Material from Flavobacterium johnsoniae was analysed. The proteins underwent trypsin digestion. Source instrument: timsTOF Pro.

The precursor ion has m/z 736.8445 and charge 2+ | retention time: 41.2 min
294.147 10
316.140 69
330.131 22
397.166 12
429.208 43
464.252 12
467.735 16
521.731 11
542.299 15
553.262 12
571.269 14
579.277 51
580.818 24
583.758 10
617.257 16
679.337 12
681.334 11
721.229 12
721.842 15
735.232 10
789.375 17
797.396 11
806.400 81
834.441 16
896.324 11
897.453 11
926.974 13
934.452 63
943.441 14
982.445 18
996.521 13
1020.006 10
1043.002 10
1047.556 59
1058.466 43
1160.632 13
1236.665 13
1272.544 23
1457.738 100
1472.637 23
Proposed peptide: TVDVDFDFQVC[Carbamidomethyl]K 0.90
Mods: carbamidomethylation on C11
Elemental formula: C65H97N15O22S
Mass error: +6.2 ppm
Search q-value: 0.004
Peak annotations:
ion	m/z
y9^2+	579.277
y5	681.334
y7	943.441
y8	1058.466
y10	1272.544